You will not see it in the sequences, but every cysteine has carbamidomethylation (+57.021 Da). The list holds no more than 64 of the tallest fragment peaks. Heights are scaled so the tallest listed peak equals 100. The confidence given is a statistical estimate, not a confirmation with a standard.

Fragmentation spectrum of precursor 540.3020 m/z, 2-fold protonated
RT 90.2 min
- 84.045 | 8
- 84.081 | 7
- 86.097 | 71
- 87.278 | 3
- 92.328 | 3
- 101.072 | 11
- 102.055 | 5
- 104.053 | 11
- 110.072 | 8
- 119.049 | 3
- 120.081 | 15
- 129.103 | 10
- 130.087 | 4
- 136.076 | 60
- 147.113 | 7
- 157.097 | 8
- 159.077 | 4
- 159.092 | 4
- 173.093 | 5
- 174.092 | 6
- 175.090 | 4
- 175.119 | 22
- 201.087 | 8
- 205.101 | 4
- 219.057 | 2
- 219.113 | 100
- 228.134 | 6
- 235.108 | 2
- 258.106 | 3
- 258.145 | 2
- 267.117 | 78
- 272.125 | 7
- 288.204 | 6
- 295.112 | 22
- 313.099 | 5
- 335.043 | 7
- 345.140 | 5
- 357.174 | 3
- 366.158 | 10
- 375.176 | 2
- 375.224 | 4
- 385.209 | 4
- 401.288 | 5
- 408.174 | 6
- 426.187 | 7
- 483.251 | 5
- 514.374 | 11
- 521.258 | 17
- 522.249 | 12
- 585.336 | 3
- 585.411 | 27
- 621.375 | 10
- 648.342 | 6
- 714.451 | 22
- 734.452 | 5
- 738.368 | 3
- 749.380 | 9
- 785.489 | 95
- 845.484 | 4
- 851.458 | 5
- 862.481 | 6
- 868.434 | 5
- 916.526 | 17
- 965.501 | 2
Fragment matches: 175.119 y1 +R | 288.204 y2 +L | 401.288 y3 +L | 514.374 y4 +L | 585.411 y5 +A | 714.451 y6 +E | 785.489 y7 +A | 916.526 y8 +M | 295.112 b2 +YM | 267.117 a2 | 173.093 internal AE-28 | 201.087 internal AE | 272.125 internal AEA | 385.209 internal AEAL | 84.045 Imm-E-18 | 86.097 Imm-L/I | 102.055 Imm-E | 104.053 Imm-M | 136.076 Imm-Y
Peptide: YMAEALLLR
How sure: almost certain
Chemical formula: C49H82N12O13S
Calculated monoisotopic mass: 1078.5845 Da
Mass error: +4.6 ppm
Matched intensity: 58%
Backbone bonds with an ion: 8 of 8
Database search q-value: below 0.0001

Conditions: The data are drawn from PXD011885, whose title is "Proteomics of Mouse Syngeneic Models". The sample comes from Mus musculus. Recorded for this sample: strain: A20; tumor type: B cell lymphoma; extract: membrane-enriched fraction. The peptides result from digestion with trypsin. Measured on Q Exactive (HCD).